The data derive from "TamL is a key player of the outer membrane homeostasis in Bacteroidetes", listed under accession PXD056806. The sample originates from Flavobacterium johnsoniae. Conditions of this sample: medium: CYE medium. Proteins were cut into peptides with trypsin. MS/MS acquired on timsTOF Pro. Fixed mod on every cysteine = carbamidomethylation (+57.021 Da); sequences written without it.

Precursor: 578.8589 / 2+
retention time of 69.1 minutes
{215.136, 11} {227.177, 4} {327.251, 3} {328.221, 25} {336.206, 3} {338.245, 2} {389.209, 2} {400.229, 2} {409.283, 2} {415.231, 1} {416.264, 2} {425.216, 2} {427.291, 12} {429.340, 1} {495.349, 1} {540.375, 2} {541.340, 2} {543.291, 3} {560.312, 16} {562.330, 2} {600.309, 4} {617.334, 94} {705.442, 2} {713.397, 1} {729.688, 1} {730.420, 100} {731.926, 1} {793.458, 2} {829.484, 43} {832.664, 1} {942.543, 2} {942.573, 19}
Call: TLLVLGGSLGAR
Certainty: very strong
Modifications: none | Chemical formula: C51H93N15O15 | Calculated mass: 1155.6976 Da | Bonds covered: 6 of 11 | Measured neutral mass: 1155.703 Da | Residues the ladder does not order: T1-L2, G7-S8, L9-R12
Ions assigned:
215.136 b2
328.221 b3
409.283 b4-H2O
416.264 y4
427.291 b4
540.375 b5
543.291 y6-NH3
560.312 y6
600.309 y7-NH3
617.334 y7
713.397 y8-NH3
730.420 y8
829.484 y9
942.573 y10